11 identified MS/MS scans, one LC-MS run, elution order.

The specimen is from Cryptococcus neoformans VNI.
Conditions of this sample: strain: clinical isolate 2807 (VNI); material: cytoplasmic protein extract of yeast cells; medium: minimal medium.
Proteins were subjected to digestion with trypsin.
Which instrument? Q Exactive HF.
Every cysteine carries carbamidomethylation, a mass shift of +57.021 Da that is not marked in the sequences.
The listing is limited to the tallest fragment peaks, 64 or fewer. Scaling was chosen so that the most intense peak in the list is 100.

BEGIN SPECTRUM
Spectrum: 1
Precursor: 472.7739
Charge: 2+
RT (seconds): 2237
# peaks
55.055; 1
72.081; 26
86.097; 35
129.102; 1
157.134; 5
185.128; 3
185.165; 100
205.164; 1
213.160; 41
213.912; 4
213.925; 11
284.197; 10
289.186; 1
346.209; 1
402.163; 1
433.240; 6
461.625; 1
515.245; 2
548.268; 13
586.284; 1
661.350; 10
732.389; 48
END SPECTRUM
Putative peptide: VIAIDSGAAK
Conf.: confident
Modifications: none; Formula: C41H73N11O14; Protein match: alcohol dehydrogenase (CNAG_07745, J9VTL4); Precursor neutral mass: 943.533 Da; Order taken from the database: V1-I2, A8-K10
Labelled peaks: 72.081 = immonium V; 86.097 = immonium L/I; 129.102 = y(1)-H2O; 157.134 = int(IA-CO); 185.128 = int(IA); 185.165 = a(2); 213.160 = b(2); 284.197 = b(3); 289.186 = y(3); 346.209 = y(4); 433.240 = y(5); 548.268 = y(6); 661.350 = y(7); 732.389 = y(8)

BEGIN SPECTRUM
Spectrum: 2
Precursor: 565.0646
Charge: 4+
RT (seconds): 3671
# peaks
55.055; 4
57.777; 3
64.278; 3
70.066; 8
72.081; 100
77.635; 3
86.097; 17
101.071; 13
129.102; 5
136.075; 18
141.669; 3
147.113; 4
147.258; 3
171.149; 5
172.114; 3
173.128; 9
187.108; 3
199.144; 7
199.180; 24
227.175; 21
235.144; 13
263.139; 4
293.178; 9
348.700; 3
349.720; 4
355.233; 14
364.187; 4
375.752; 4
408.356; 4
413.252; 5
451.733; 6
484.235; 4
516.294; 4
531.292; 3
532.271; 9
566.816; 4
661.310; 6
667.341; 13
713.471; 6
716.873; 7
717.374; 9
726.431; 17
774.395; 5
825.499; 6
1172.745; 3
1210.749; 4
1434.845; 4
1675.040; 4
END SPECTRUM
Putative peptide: YVRPPIVVSDVSRPTPM(ox)TVK
Conf.: fairly confident
Modifications: oxidation on M17; Formula: C101H169N27O29S; Protein match: 5-methyltetrahydropteroyltriglutamate--homocysteine S-methyltransferase (CNAG_01890, J9VXF1); Precursor neutral mass: 2256.229 Da; Order taken from the database: Y1-V2, R3-P4, P5-I6, S9-V19
Labelled peaks: 70.066 = immonium P; 72.081 = immonium V; 86.097 = immonium L/I; 129.102 = y(1)-H2O; 136.075 = immonium Y; 147.113 = y(1); 171.149 = int(VV-CO); 187.108 = int(VS); 199.144 = int(VV); 235.144 = a(2); 263.139 = b(2); 413.252 = b(7)^2; 516.294 = b(4); 667.341 = y(12)^2; 716.873 = y(13)^2; 717.374 = y(13)^2 13C; 726.431 = b(6); 825.499 = b(7)

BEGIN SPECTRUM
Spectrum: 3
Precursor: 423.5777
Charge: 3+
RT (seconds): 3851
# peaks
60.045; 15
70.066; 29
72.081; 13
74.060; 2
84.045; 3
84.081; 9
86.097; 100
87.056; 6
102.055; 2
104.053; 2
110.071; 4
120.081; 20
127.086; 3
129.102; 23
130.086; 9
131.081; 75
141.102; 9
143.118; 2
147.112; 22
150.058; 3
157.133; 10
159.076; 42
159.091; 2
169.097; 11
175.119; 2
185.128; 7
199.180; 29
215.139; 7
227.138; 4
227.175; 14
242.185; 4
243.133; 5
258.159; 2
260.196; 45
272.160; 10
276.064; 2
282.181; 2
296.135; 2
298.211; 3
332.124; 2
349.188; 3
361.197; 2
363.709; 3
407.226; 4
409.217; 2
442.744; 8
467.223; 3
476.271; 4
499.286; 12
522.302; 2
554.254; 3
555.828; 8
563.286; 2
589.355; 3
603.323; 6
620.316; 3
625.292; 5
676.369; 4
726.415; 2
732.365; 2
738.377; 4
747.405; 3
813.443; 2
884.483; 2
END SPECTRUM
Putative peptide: SALLASHLTDLK
Conf.: confident
Modifications: none; Formula: C56H97N15O18; Protein match: Septin (CNAG_02196, J9VSM5); Precursor neutral mass: 1267.711 Da; Order taken from the database: S1-A2, T9-D10
Labelled peaks: 60.045 = a(1); 74.060 = y(1)^2; 84.081 = immonium K-NH3; 86.097 = immonium L/I; 110.071 = immonium H; 129.102 = y(1)-H2O; 130.086 = y(1)-NH3; 131.081 = a(2); 147.112 = y(1); 157.133 = int(AL-CO); 159.076 = b(2); 185.128 = int(AL); 199.180 = int(LL-CO); 215.139 = int(LT); 227.175 = int(LL); 242.185 = y(2)-H2O; 260.196 = y(2); 272.160 = b(3); 296.135 = int(ASH); 298.211 = int(ALL); 363.709 = y(6)^2; 407.226 = y(7)^2; 409.217 = int(LASH); 442.744 = y(8)^2; 467.223 = int(HLTD); 476.271 = y(4); 499.286 = y(9)^2; 555.828 = y(10)^2; 589.355 = y(5); 726.415 = y(6); 813.443 = y(7); 884.483 = y(8)

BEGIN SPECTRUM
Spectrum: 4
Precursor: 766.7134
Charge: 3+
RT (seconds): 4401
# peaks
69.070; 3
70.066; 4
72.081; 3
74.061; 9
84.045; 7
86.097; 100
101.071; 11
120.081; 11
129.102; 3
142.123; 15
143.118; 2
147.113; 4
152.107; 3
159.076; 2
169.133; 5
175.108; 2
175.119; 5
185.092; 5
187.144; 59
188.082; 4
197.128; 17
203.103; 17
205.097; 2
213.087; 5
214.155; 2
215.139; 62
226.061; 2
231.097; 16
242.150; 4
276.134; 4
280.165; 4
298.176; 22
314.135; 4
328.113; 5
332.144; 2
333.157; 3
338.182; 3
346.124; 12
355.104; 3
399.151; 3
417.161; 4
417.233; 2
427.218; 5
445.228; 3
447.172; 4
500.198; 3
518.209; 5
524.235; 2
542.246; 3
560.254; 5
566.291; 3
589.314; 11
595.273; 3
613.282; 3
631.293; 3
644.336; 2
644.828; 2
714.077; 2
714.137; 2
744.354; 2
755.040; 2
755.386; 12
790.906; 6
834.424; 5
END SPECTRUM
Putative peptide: ITTEDASAGFQPDTGKIEVYR
Conf.: confident
Modifications: none; Formula: C100H156N26O36; Protein match: Pyruvate carboxylase (CNAG_05907, J9VP17); Precursor neutral mass: 2297.118 Da; Order taken from the database: I1-T2, T3-E4, G9-Q11, P12-I17, E18-V19
Labelled peaks: 70.066 = immonium P; 72.081 = immonium V; 74.061 = immonium T; 84.045 = immonium E-H2O; 86.097 = immonium L/I; 101.071 = immonium Q; 120.081 = immonium F; 159.076 = int(AS); 175.108 = int(TT-CO); 175.119 = y(1); 185.092 = int(PD-CO); 187.144 = a(2); 197.128 = b(2)-H2O; 203.103 = int(TT); 205.097 = int(GF); 213.087 = int(PD); 215.139 = b(2); 231.097 = int(TE); 276.134 = int(FQ); 298.176 = b(3)-H2O; 314.135 = int(PDT); 328.113 = int(TED-H2O); 332.144 = int(TTE); 333.157 = int(GFQ); 338.182 = y(2); 346.124 = int(TED); 417.161 = int(TEDA); 417.233 = a(4); 427.218 = b(4)-H2O; 445.228 = b(4); 447.172 = int(TTED); 542.246 = b(5)-H2O; 560.254 = b(5); 566.291 = y(4); 589.314 = y(10)^2; 613.282 = b(6)-H2O; 631.293 = b(6); 644.336 = y(11)-H2O^2; 644.828 = y(11)-NH3^2; 755.386 = y(13)^2; 790.906 = y(14)^2; 834.424 = y(15)^2

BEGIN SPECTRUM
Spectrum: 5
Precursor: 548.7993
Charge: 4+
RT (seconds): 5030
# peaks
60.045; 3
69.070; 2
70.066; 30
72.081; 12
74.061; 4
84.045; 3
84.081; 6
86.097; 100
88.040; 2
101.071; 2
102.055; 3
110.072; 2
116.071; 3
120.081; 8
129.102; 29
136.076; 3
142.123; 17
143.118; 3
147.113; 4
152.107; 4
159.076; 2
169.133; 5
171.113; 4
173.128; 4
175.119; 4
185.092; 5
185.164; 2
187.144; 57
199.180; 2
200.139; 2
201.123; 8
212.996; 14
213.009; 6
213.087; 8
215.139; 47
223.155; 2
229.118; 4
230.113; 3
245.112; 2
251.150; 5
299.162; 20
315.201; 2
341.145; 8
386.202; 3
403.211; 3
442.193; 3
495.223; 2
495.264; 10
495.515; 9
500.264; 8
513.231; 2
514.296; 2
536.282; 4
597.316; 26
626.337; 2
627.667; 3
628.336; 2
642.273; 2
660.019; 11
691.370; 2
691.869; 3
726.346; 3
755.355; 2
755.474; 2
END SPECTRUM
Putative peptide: ITPDQTAEIIKDAAKPPPMR
Conf.: fairly confident
Modifications: none; Formula: C96H162N26O30S; Protein match: Argonaute (CNAG_04609, J9VW13); Precursor neutral mass: 2191.168 Da; Order taken from the database: I1-T2, D4-K15, P18-M19
Labelled peaks: 70.066 = immonium P; 74.061 = immonium T; 84.045 = immonium E-H2O; 84.081 = immonium K-NH3; 86.097 = immonium L/I; 88.040 = immonium D; 101.071 = immonium Q; 102.055 = immonium E; 175.119 = y(1); 185.092 = int(PD-CO); 187.144 = a(2); 200.139 = int(AK); 213.087 = int(PD); 215.139 = b(2); 230.113 = int(QT); 299.162 = y(5)^2; 341.145 = int(PDQ); 386.202 = int(KDAA); 403.211 = y(3); 442.193 = int(TPDQ); 495.264 = y(18)^4; 495.515 = y(18)^4 13C; 500.264 = y(4); 513.231 = int(PDQTA); 597.316 = y(5); 627.667 = y(17)^3; 642.273 = int(PDQTAE); 660.019 = y(18)^3

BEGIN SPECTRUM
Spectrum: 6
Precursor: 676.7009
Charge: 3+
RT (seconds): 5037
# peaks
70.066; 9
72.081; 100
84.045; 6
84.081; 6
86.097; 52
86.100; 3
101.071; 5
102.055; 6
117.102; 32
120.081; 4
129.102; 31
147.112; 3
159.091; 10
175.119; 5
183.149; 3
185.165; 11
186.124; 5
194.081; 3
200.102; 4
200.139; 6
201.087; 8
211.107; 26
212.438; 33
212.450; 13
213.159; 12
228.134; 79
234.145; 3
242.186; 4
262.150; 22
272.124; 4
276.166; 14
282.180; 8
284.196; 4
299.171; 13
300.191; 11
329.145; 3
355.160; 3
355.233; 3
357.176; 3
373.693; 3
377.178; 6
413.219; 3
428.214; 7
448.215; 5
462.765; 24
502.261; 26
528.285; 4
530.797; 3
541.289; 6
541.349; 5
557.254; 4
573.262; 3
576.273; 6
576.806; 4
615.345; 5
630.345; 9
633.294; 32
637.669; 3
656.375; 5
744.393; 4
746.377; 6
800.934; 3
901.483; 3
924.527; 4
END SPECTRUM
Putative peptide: VQAELDQGKPLSFLPETR
Conf.: fairly confident
Modifications: none; Formula: C90H146N24O29; Protein match: Malate synthase (CNAG_05653, J9W232); Precursor neutral mass: 2027.081 Da; Order taken from the database: V1-Q2, D6-F13, P15-E16
Labelled peaks: 70.066 = immonium P; 72.081 = immonium V; 84.045 = immonium E-H2O; 84.081 = immonium K-NH3; 86.097 = immonium L/I; 101.071 = immonium Q; 102.055 = immonium E; 120.081 = immonium F; 175.119 = y(1); 186.124 = int(GK); 200.102 = int(QA); 200.139 = a(2); 201.087 = int(AE); 211.107 = b(2)-NH3; 228.134 = b(2); 276.166 = y(2); 299.171 = b(3); 329.145 = int(QAE); 357.176 = int(LDQ); 428.214 = b(4); 502.261 = y(4); 615.345 = y(5); 744.393 = y(13)^2; 800.934 = y(14)^2

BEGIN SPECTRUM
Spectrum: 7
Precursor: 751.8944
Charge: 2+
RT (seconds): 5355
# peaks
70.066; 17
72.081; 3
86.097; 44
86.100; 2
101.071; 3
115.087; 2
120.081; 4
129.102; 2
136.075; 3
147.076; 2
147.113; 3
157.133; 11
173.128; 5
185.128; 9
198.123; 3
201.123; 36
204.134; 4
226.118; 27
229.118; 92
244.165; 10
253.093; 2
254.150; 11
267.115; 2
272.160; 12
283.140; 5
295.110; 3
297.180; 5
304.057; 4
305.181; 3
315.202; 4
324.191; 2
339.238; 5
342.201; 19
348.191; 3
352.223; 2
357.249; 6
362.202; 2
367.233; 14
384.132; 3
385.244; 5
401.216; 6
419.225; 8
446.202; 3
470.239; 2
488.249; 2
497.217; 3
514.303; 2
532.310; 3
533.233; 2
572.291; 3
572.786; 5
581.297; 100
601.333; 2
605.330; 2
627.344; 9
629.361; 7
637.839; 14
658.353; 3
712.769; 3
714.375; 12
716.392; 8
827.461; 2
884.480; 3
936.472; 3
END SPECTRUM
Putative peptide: DILPQGYSPLGGTGK
Conf.: confident
Modifications: none; Formula: C67H107N17O22; Protein match: Alcohol dehydrogenase (NADP ) (CNAG_01896, J9VUF9); Precursor neutral mass: 1501.774 Da; Order taken from the database: D1-I2, P4-Q5, G6-Y7
Labelled peaks: 70.066 = immonium P; 86.097 = immonium L/I; 101.071 = immonium Q; 129.102 = y(1)-H2O; 136.075 = immonium Y; 147.113 = y(1); 198.123 = int(PQ-CO); 201.123 = a(2); 204.134 = y(2); 226.118 = int(PQ); 229.118 = b(2); 283.140 = int(PQG); 305.181 = y(3); 324.191 = b(3)-H2O; 342.201 = b(3); 362.202 = y(4); 401.216 = y(5)-H2O; 419.225 = y(5); 446.202 = int(PQGY); 532.310 = y(6); 533.233 = int(PQGYS); 572.291 = y(12)-H2O^2; 572.786 = y(12)-NH3^2; 581.297 = y(12)^2; 629.361 = y(7); 637.839 = y(13)^2; 716.392 = y(8); 936.472 = y(10)
Apparently also in the isolation window: AISIFSGISPSQAPK/2 at m/z 751.91, with 185.128 = b(2); 244.165 = y(2); 272.160 = b(3); 315.202 = y(3); 385.244 = b(4); 627.344 = y(6); 714.375 = y(7); 827.461 = y(8); 884.480 = y(9)

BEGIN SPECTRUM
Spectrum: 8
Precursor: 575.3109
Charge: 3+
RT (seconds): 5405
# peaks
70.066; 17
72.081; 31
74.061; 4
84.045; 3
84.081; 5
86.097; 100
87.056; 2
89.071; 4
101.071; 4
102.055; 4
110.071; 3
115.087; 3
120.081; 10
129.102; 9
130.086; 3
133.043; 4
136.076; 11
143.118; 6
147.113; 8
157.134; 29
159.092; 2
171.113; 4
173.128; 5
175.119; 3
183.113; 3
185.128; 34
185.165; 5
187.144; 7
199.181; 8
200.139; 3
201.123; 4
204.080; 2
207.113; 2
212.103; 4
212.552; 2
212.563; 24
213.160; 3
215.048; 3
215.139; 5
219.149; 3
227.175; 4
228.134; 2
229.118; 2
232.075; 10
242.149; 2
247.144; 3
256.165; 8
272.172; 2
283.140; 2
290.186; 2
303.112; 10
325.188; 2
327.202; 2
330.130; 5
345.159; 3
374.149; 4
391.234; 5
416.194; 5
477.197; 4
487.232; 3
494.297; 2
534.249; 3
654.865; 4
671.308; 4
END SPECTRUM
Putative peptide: LAACAIAAVVLHTGNDK
Conf.: fairly confident
Modifications: only the fixed ones; Formula: C74H126N22O23S; Protein match: Phosphotransferase (CNAG_03769, J9VNK3); Precursor neutral mass: 1722.911 Da; Order taken from the database: L1-A2, I6-L11, T13-D16
Labelled peaks: 72.081 = immonium V; 74.061 = y(1)^2; 84.081 = immonium K-NH3; 86.097 = immonium L/I; 87.056 = immonium N; 110.071 = immonium H; 129.102 = y(1)-H2O; 130.086 = y(1)-NH3; 133.043 = immonium C(cam); 143.118 = int(AV-CO); 147.113 = y(1); 157.134 = a(2); 171.113 = int(AV); 185.128 = b(2); 185.165 = int(VL-CO); 204.080 = int(AC-CO); 213.160 = int(VL); 232.075 = int(AC); 242.149 = int(AAV); 256.165 = b(3); 303.112 = int(AAC); 327.202 = int(AIAA); 345.159 = int(CAI); 374.149 = int(AACA); 416.194 = b(4); 487.232 = b(5); 534.249 = y(5); 654.865 = y(13)^2; 671.308 = y(6)

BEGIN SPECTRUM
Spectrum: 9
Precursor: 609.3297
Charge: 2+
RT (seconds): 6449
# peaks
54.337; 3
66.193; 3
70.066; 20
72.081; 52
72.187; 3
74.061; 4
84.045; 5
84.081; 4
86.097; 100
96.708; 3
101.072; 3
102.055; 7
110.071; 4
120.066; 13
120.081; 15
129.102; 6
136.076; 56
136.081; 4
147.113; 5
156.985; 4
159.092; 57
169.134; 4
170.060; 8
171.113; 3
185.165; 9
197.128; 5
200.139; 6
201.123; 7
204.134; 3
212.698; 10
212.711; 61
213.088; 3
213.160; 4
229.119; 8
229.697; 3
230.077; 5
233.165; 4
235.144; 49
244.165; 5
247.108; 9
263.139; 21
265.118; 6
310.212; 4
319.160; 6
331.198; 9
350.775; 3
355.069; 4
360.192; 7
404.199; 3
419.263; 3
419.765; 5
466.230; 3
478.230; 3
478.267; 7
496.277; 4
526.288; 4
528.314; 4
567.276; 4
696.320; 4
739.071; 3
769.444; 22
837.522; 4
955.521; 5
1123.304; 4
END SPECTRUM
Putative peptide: YVWPDLLSPK
Conf.: fairly confident
Modifications: none; Formula: C60H88N12O15; Protein match: ATP-dependent DNA helicase II subunit 2 (CNAG_03637, J9VN62); Precursor neutral mass: 1216.645 Da; Order taken from the database: Y1-V2, P4-L7
Labelled peaks: 70.066 = immonium P; 72.081 = immonium V; 84.081 = immonium K-NH3; 86.097 = immonium L/I; 129.102 = y(1)-H2O; 136.076 = immonium Y; 147.113 = y(1); 159.092 = immonium W; 201.123 = int(LS); 213.088 = int(PD); 229.119 = int(DL); 235.144 = a(2); 244.165 = y(2); 263.139 = b(2); 331.198 = y(3); 478.267 = y(8)^2; 526.288 = int(PDLLS); 769.444 = y(7); 955.521 = y(8)

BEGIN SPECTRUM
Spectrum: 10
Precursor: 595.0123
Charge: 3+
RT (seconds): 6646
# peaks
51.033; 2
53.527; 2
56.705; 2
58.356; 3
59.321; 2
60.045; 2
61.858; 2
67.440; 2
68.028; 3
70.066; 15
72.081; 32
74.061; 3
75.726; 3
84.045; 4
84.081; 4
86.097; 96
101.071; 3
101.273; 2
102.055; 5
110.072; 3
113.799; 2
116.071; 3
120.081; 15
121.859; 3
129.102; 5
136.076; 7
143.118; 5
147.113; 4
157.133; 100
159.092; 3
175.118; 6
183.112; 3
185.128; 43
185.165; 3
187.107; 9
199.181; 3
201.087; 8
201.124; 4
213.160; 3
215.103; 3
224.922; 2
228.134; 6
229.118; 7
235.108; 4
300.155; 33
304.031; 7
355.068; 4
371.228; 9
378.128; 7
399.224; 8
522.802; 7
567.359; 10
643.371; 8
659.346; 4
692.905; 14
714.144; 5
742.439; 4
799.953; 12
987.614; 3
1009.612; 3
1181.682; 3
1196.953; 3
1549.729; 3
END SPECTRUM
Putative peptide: ALDVVQIPERVLQFR
Conf.: fairly confident
Modifications: none; Formula: C81H135N23O22; Protein match: Glutamate dehydrogenase (CNAG_01577, J9VTK1); Precursor neutral mass: 1782.015 Da; Order taken from the database: A1-L2, Q6-I7, P8-F14
Labelled peaks: 70.066 = immonium P; 72.081 = immonium V; 84.045 = immonium E-H2O; 86.097 = immonium L/I; 101.071 = immonium Q; 102.055 = immonium E; 120.081 = immonium F; 157.133 = a(2); 175.118 = y(1); 185.128 = b(2); 185.165 = int(VL-CO); 187.107 = int(DV-CO); 201.124 = int(LD-CO); 213.160 = int(VL); 215.103 = int(DV); 228.134 = int(VQ); 229.118 = int(LD); 300.155 = b(3); 371.228 = a(4); 399.224 = b(4); 522.802 = y(8)^2; 643.371 = y(10)^2; 692.905 = y(11)^2; 742.439 = y(12)^2; 799.953 = y(13)^2

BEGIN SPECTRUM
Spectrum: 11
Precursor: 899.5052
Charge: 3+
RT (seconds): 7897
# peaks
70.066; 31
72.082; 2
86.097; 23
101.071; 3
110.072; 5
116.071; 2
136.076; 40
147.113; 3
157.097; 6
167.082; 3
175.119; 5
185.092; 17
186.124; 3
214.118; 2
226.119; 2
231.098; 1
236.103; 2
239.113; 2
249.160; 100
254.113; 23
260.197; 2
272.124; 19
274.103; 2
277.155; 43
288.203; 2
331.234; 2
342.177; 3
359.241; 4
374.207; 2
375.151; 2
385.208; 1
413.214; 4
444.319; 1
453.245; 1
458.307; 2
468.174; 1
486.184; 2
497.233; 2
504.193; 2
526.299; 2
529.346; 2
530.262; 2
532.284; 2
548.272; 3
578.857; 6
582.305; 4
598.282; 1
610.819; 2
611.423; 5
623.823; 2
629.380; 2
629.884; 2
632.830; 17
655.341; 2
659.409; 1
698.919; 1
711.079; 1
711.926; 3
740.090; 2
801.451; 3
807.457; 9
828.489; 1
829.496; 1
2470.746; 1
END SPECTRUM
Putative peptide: LYPSSPQTTLTLHTPLSTFPLLLR
Conf.: fairly confident
Modifications: none; Formula: C126H202N30O35; Protein match: Glucosidase II subunit alpha (CNAG_04033, J9VH90); Precursor neutral mass: 2695.494 Da; Order taken from the database: L1-Y2, P6-H13, P15-F19, P20-L22
Labelled peaks: 70.066 = immonium P; 86.097 = immonium L/I; 101.071 = immonium Q; 110.072 = immonium H; 136.076 = immonium Y; 157.097 = int(PS-CO); 167.082 = int(PS-H2O); 175.119 = y(1); 185.092 = int(PS); 226.119 = int(PQ); 239.113 = int(HT); 249.160 = a(2); 254.113 = int(PSS-H2O); 272.124 = int(PSS); 277.155 = b(2); 288.203 = y(2); 374.207 = b(3); 453.245 = int(TLHT); 497.233 = int(PSSPQ); 530.262 = b(5)-H2O; 548.272 = b(5); 578.857 = y(10)^2; 598.282 = int(PSSPQT); 611.423 = y(5); 629.380 = y(11)^2; 629.884 = y(11)^2 13C; 807.457 = y(22)^3
Apparently also in the isolation window: SGETESTYIADLAVALR/2 at m/z 898.46, with 274.103 = b(3); 359.241 = y(3); 375.151 = b(4); 458.307 = y(4); 504.193 = b(5); 529.346 = y(5); 828.489 = y(8)